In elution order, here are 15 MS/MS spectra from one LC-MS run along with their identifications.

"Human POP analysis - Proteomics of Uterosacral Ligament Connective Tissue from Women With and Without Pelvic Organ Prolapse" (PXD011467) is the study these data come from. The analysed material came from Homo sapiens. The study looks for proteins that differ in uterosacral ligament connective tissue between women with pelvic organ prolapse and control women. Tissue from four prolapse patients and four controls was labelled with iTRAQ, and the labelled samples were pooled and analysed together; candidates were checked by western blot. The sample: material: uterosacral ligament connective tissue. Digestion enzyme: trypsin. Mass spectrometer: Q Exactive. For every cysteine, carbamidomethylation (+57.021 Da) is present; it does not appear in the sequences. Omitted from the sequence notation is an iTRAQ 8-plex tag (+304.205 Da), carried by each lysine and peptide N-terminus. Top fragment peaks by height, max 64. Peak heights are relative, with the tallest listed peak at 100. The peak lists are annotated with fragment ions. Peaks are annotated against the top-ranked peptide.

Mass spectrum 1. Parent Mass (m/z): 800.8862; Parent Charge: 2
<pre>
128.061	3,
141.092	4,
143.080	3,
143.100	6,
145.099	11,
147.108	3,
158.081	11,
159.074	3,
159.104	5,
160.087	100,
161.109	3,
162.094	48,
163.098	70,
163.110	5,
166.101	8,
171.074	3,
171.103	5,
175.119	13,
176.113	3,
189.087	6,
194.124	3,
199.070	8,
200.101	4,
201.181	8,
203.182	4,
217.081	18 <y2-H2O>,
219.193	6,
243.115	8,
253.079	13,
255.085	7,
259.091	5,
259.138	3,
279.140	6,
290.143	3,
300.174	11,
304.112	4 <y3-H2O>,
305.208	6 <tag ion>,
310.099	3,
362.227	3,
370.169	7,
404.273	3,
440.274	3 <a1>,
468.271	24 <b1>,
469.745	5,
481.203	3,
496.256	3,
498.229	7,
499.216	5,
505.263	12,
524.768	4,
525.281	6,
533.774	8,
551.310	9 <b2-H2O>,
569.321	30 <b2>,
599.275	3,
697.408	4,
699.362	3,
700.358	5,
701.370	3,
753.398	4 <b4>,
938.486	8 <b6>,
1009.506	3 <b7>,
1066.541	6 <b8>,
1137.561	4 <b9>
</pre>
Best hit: YTPSGQAGAAASES [0.85]

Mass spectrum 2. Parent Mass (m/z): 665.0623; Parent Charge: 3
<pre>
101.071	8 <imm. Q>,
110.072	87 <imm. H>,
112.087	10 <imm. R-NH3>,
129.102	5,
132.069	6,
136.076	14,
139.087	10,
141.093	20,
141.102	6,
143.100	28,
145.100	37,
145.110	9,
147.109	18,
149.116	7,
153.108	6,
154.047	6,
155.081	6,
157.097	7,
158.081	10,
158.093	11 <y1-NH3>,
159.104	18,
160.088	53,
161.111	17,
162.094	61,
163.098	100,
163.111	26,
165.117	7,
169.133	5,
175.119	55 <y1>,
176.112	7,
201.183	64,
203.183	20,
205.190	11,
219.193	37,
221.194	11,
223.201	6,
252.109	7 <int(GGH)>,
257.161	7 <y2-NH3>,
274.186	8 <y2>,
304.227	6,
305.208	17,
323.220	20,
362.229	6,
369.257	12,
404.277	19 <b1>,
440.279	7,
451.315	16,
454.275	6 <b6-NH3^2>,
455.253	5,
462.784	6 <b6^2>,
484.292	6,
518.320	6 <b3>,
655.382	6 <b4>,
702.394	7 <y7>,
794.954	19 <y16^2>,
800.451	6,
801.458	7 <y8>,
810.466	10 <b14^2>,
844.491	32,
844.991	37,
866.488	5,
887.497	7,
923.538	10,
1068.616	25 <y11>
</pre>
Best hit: VGGHLRPGIVQSGGVVR selected as M+1 [0.99]

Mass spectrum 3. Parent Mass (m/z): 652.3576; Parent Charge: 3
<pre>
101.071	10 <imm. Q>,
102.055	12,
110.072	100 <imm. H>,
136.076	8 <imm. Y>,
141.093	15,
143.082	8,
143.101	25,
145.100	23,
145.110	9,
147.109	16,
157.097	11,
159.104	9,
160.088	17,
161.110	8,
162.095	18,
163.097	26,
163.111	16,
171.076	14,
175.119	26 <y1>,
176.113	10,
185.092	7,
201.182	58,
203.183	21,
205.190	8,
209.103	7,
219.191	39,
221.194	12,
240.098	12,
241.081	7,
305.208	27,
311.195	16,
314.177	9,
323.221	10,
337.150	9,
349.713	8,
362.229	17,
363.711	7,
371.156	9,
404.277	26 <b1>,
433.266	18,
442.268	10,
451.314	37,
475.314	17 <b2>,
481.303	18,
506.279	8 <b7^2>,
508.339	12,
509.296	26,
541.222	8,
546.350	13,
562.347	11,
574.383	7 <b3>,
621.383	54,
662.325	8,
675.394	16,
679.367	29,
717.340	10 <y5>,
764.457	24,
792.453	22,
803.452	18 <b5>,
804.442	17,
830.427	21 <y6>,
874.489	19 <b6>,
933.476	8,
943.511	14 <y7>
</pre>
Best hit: VAVNDAHLLQYNHR selected as M+1 [0.99]

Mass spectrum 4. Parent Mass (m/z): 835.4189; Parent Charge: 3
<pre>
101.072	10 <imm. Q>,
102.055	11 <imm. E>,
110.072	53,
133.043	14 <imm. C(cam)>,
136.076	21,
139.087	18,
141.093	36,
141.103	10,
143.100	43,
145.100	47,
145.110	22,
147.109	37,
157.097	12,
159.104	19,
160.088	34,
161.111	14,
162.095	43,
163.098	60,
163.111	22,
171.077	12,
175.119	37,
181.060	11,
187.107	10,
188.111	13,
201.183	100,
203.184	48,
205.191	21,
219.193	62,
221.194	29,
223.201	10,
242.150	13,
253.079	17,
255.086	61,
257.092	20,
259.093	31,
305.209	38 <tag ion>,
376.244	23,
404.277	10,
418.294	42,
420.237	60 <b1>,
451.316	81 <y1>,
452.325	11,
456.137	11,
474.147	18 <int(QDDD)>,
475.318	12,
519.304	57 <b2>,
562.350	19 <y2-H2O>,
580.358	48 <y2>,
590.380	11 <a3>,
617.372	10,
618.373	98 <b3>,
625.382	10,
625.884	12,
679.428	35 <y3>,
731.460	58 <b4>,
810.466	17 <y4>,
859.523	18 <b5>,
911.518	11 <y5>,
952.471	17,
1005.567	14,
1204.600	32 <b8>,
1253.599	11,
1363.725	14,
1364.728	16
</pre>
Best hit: DVVIQDDDVECTMVEK selected as M+1 [0.99]

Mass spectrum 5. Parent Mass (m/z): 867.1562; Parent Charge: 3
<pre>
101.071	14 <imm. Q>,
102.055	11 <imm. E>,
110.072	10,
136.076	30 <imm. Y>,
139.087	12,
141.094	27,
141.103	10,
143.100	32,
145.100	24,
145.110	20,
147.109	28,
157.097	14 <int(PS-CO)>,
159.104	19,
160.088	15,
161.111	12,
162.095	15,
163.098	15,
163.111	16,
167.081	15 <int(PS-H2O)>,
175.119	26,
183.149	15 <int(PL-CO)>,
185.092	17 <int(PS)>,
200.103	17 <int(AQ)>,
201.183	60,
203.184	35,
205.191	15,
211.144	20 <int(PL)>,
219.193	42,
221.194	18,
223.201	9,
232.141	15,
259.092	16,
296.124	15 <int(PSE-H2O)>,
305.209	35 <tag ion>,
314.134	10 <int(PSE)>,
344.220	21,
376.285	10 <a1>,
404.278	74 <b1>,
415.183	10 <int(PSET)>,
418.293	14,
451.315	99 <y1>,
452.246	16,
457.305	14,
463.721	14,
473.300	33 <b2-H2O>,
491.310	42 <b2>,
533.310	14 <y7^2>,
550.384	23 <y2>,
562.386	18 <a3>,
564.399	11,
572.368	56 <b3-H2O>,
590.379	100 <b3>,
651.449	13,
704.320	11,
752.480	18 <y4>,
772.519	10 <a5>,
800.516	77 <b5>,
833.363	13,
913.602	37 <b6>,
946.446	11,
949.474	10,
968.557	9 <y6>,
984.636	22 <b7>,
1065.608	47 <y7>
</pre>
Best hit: VSVPLIAQGNSYPSETTVK selected as M+1 [0.90]; VSVPLIAQGN[+0.9840]SYPSETTVK [0.05]

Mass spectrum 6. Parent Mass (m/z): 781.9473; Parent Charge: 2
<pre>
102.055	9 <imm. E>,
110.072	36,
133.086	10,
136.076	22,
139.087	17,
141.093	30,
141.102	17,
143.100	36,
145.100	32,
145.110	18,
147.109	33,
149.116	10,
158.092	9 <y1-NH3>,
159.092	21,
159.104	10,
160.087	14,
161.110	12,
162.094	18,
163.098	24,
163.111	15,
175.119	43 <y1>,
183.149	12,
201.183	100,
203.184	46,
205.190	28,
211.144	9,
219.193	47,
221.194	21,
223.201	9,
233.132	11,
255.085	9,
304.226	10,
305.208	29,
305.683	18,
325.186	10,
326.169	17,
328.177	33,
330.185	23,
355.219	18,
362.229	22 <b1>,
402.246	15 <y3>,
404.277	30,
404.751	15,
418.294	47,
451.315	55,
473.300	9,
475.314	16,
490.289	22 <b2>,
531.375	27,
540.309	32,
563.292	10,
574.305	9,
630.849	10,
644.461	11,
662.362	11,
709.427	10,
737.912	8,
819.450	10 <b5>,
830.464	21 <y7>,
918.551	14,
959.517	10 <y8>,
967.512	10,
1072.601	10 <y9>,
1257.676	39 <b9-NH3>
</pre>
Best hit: GQLESIVENIR selected as M+1 [0.90]

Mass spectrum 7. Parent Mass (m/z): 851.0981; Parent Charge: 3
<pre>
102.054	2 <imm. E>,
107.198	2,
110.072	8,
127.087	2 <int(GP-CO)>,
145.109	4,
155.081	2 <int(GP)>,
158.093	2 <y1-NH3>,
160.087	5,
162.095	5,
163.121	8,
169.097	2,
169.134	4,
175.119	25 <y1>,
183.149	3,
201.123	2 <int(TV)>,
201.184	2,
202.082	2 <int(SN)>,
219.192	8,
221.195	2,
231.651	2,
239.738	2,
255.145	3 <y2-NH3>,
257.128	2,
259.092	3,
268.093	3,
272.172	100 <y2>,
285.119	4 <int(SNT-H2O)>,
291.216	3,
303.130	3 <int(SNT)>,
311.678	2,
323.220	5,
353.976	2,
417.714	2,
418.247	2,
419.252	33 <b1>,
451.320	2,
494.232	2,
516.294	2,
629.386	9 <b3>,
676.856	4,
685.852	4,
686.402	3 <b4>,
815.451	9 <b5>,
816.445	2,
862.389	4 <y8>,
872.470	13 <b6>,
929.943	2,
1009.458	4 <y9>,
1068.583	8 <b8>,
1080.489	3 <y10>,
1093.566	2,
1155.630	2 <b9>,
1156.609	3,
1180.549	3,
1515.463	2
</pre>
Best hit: NPLGEGPVSNTVAFSTESADPR selected as M+2 [0.98]

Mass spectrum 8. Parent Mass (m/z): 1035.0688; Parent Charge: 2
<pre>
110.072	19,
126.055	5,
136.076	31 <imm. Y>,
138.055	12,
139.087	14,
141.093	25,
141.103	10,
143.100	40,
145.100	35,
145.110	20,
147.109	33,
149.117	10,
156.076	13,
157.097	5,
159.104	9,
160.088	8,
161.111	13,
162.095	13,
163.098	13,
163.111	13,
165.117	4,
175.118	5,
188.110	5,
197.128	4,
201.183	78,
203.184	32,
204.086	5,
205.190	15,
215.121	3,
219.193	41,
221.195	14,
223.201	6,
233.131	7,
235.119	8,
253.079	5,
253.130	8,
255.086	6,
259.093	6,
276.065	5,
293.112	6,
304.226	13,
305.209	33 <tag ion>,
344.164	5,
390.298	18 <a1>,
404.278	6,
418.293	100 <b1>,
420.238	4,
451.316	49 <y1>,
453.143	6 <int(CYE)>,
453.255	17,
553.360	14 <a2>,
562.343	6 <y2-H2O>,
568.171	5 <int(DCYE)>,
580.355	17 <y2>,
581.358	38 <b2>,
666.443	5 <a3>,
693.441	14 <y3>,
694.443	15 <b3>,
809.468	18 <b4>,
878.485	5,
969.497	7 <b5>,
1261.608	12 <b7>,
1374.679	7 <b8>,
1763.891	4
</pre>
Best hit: IYIDCYEIIEK selected as M+2 [0.99]

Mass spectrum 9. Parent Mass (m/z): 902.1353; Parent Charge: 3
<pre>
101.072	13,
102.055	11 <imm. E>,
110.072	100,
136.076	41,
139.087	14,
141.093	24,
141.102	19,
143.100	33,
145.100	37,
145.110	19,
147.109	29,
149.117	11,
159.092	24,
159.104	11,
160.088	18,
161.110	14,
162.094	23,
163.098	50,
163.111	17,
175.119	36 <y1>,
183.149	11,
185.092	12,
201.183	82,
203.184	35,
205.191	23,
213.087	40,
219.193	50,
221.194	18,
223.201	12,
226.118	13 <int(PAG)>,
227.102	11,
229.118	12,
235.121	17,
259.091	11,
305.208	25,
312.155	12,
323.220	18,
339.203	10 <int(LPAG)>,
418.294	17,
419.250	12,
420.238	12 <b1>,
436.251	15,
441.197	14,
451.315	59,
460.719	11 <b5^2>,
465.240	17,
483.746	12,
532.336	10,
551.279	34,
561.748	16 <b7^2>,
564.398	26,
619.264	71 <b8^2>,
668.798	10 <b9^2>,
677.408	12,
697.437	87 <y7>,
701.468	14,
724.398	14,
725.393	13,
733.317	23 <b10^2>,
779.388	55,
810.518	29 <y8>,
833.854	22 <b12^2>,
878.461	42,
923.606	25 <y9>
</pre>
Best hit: DRDNDSDDVESNLLLPAGIALR selected as M+2 [0.99]

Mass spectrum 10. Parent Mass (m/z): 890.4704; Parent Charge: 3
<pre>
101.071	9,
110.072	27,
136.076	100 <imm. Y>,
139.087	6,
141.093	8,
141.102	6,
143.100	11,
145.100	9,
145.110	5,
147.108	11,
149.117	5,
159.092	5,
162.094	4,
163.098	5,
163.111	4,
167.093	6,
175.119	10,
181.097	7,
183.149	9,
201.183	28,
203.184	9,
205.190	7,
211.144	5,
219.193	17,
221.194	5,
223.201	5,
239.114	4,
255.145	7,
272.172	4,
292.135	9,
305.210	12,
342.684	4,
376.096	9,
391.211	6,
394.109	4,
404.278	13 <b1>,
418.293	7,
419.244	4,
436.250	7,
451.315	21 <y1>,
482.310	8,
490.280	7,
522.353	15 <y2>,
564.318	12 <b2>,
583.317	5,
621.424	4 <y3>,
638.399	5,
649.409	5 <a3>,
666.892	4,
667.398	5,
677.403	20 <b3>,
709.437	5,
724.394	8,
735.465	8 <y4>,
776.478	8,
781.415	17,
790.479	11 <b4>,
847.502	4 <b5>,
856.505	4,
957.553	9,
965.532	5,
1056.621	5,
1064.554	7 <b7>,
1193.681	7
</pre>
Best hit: VCLIGCGFSTGYGSAVNVAK selected as M+1 [0.99]

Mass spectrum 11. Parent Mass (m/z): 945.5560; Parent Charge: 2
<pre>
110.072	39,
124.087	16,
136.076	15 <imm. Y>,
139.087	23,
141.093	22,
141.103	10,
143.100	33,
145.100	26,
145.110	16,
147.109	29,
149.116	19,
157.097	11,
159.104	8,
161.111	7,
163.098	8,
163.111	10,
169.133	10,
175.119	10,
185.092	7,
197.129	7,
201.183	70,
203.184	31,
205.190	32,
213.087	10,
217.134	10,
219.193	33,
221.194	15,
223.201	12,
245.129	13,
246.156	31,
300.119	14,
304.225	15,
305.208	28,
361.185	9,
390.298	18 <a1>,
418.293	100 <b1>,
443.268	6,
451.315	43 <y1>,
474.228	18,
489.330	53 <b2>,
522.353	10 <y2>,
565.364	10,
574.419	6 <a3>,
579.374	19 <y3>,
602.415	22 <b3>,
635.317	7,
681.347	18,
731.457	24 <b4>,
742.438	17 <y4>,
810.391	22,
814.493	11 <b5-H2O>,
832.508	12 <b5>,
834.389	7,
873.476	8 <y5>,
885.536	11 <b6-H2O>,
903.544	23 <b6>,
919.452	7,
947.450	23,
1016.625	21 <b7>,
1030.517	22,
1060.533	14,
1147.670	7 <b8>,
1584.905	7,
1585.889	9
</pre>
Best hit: LALETALMYGAK selected as M+1 [0.99]

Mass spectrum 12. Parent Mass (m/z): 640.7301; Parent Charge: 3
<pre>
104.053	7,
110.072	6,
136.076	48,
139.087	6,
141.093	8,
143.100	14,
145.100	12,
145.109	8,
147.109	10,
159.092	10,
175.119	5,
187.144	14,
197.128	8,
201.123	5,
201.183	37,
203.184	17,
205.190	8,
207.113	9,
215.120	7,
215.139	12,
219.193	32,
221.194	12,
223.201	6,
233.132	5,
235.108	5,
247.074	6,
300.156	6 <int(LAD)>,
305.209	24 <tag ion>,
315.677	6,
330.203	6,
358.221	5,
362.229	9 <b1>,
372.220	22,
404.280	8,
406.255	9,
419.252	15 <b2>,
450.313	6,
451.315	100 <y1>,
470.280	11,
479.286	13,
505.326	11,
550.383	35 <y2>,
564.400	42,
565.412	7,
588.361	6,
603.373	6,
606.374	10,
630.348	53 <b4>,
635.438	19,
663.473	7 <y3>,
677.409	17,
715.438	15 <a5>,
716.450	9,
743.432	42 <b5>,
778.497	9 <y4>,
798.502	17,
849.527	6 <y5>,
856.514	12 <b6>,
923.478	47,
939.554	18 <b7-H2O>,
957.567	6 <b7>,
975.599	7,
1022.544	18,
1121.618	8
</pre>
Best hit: GGPNIITLADIVK selected as M+1 [0.99]

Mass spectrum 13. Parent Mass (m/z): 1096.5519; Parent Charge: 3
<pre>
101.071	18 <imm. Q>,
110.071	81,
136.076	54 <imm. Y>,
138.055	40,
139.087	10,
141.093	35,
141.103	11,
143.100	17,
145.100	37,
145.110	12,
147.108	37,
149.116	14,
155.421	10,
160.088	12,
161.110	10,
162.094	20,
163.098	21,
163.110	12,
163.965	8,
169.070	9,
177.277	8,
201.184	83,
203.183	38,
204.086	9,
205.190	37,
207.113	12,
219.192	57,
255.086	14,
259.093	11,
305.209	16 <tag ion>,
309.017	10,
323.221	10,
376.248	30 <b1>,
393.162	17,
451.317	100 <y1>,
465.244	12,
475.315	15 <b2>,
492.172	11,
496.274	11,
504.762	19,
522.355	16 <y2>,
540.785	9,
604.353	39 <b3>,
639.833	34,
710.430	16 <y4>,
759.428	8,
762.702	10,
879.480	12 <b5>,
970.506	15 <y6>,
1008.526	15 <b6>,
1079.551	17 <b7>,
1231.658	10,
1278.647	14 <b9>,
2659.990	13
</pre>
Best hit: AVEFQEAQAYADDNSLLFMETSAK selected as M+1 [0.85]

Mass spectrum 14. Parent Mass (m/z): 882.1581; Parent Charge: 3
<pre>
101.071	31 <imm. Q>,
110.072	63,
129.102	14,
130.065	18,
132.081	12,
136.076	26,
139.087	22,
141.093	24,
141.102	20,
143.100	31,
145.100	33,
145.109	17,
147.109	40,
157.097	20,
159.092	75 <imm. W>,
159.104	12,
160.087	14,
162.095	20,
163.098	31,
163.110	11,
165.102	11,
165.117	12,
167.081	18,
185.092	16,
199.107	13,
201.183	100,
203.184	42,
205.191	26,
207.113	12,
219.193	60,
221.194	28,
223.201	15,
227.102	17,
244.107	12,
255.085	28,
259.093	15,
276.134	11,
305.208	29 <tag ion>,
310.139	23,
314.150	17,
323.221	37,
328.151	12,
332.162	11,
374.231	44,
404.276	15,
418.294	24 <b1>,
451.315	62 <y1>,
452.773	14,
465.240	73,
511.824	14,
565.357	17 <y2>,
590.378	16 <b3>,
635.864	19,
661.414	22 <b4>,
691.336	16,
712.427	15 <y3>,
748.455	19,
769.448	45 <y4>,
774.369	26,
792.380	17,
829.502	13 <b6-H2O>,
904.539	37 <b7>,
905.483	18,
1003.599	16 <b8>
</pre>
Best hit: LTAASVGVQGSGWGWLGFNK selected as M+1 [0.98]

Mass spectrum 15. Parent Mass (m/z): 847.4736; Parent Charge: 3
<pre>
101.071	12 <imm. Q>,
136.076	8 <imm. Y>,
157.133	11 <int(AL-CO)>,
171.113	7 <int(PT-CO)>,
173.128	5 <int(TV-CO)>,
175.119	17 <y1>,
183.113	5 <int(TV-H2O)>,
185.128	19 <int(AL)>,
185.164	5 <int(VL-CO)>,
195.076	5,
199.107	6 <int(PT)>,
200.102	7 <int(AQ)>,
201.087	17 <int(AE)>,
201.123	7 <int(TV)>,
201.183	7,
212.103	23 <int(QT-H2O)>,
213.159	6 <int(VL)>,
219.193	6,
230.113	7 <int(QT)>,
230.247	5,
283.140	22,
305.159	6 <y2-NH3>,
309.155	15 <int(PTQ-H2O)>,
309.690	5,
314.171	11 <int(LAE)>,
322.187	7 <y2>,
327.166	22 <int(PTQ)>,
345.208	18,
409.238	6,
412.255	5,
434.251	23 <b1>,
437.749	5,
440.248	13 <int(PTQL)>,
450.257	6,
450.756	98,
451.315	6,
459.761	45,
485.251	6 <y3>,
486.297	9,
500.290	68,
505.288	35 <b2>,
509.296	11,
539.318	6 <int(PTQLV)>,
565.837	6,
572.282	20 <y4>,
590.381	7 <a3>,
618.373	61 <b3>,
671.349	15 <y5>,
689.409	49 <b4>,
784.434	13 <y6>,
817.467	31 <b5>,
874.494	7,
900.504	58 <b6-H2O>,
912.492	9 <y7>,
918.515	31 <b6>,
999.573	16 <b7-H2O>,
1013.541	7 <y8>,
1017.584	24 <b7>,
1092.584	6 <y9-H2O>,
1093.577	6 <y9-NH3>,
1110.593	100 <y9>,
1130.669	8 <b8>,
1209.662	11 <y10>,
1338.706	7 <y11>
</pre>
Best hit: EALAQTVLAEVPTQLVSYFR selected as M+1 [0.99]